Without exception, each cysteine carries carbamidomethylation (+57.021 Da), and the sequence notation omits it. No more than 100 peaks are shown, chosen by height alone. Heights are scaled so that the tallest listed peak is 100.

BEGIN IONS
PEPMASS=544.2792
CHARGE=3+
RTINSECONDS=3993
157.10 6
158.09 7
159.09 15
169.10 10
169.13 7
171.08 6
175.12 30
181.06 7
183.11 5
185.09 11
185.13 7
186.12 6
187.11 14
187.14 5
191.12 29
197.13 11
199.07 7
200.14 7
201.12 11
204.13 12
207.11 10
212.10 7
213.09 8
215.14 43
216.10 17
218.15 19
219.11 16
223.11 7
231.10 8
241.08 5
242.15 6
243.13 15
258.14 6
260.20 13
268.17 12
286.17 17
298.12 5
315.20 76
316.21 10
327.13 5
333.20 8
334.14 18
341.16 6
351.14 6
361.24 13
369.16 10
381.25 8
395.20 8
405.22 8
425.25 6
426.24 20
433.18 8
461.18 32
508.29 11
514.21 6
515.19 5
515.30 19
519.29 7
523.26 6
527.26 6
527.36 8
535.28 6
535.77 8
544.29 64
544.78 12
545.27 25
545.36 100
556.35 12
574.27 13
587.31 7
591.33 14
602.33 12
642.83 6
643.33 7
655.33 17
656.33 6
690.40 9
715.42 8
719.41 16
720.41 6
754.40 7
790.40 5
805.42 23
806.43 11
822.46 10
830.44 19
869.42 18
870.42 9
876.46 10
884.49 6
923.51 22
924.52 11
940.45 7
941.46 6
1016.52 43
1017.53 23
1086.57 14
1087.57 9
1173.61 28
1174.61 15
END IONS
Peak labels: [(204.13, "y2"), (519.29, "y5"), (822.46, "y7"), (923.51, "y8"), (1086.57, "y9"), (1173.61, "y10"), (587.31, "y10²⁺"), (243.13, "b2"), (186.12, "y2-H2O"), (187.11, "y2-NH3"), (405.22, "y4-NH3"), (805.42, "y7-NH3"), (535.28, "y9-NH3²⁺"), (642.83, "y11-NH3²⁺"), (215.14, "a2"), (806.43, "y7-NH3+i"), (924.52, "y8+i"), (1087.57, "y9+i"), (1174.61, "y10+i")]
Putative peptide: LESQSYTFRPAFGK
Estimated probability: 99%
Cleavages seen: 7 of 13
Taxon: Bombyx mori
Stretches of unproven order: L1-E2, S3-Q4, F8-R9, P10-F12, G13-K14

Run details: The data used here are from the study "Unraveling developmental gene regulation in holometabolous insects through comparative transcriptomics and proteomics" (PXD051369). In terms of species, the sample is from Bombyx mori. Sample details: material: whole animal; time: pupa, day 3 post-pupation; stage: pupa. The peptides result from digestion with trypsin. Fragmentation by HCD; spectra measured on Orbitrap Exploris 480.